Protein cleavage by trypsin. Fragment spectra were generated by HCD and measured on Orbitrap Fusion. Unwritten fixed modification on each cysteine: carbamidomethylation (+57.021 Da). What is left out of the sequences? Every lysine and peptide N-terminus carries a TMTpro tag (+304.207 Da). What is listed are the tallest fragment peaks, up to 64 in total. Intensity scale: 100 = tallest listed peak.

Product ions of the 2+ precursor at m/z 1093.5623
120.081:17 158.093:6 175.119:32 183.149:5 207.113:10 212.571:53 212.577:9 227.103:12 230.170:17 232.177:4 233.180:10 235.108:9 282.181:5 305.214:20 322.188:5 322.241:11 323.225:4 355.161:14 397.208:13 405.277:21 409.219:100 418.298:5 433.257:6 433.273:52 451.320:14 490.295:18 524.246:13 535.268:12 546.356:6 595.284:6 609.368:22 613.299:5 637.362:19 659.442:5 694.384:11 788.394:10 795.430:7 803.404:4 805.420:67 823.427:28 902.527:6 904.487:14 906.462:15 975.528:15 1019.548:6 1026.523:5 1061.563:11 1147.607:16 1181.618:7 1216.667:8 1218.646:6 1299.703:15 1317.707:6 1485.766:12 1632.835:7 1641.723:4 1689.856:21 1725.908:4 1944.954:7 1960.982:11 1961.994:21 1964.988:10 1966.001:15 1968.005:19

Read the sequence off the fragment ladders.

The precursor's neutral mass is 2185.110 Da, given m/z 1093.5623 and charge 2+.

The y series goes from the C-terminus, and its starting value is water plus a proton (19.018):
y1 175.119: +156.101 = R
y2 322.188: +147.069 = F
y3 409.219: +87.031 = S
y4 524.246: +115.027 = D
y5 595.284: +71.038 = A
y7 805.420: +210.136 = tentatively L/I + P, order unknown
y8 904.487: +99.067 = V
y9 975.528: +71.041 = A
y11 1216.667: +241.139 = tentatively L/I + Q, order unknown
From: last y ion; to: whole peptide (MH+); difference: 969.45 = a stretch that the mass alone does not identify

We read the b series from the N-terminus, starting from a proton (1.007):
b1 433.273: +432.266 = Q with the terminal +304.21
b2 490.295: +57.022 = G
b3 637.362: +147.067 = F
b4 694.384: +57.022 = G
b5 823.427: +129.043 = E

Between the cleavages of b 823.427 and y 1216.667, by the precursor mass: 147.03 = M(+15.99)

What the steps support is QGFGEM[Oxidation]<241.139>AV<210.136>ADSFR; they leave the rest open.

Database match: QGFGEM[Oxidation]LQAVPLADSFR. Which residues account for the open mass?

- LQ: calculated 241.143, observed 241.139
- PL: calculated 210.137, observed 210.136
Total: 2185.116 Da calculated, 2185.110 Da from the precursor.

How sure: very high, 99%
Annotated peaks:
175.12 → y1
322.19 → y2
409.22 → y3
524.25 → y4
595.28 → y5
805.42 → y7
904.49 → y8
975.53 → y9
1216.67 → y11
433.27 → b1
490.30 → b2
637.36 → b3
694.38 → b4
823.43 → b5
158.09 → y1-NH3
788.39 → y7-NH3
1299.70 → y12-CH4SO
1485.77 → y14-CH4SO
1632.84 → y15-CH4SO
1689.86 → y16-CH4SO
906.46 → b6-CH4SO
1019.55 → b7-CH4SO
1147.61 → b8-CH4SO
1218.65 → b9-CH4SO
1317.71 → b10-CH4SO
405.28 → a1
609.37 → a3
795.43 → a5
1061.56 → prec-CH4SO++
207.11 → int(SF-CO)
235.11 → int(SF)
282.18 → int(PLA)
397.21 → int(PLAD)
120.08 → imm. F
305.21 → tag ion